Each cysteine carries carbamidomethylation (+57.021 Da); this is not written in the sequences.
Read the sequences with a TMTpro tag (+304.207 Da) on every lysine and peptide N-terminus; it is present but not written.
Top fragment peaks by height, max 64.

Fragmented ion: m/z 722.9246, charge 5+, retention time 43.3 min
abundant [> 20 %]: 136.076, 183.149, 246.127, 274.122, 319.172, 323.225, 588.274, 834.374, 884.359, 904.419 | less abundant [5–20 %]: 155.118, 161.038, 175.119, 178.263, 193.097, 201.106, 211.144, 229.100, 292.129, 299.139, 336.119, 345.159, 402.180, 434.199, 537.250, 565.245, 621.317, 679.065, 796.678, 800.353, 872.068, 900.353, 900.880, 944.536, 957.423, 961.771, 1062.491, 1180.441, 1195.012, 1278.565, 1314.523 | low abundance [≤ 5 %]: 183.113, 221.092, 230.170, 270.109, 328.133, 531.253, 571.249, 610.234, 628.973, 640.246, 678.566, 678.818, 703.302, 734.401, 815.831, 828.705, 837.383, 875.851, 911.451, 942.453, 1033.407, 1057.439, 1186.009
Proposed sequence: CLAGYYGDPIIGSGDHCRPCPCPDGPDSGR - 90%
PTMs: only the fixed ones | Calculated monoisotopic mass: 3609.5818 Da | Mass error: +1.3 ppm | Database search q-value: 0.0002 | Protein match: Laminin subunit beta-1 (Lamb1, P02469) | Protein positions: 898-927 | Order taken from the database: C1-D15, C17-R18, P19-C20, P21-C22, S28-G29
Peak assignments:
136.076  immonium Y
175.119  y1+
270.109  internal-GDP
292.129  internal-AGY
319.172  y3+
336.119  internal-YGD
434.199  y4+
531.253  y5+
571.249  y6-NH3+
588.274  y6+
703.302  y7+
800.353  y8+
815.831  y14++
875.851  y15-NH3++
884.359  y15++
1033.407  y19-H2O++
1057.439  y10+
1195.012  y22-H2O++
1314.523  y12+

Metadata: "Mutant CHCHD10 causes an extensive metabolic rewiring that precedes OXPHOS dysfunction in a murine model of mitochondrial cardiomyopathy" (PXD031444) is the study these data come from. Sample origin: Mus musculus. Recorded for this sample: material: heart. The proteins had been digested by trypsin. Tandem mass spectra were obtained on Orbitrap Fusion Lumos by means of HCD fragmentation.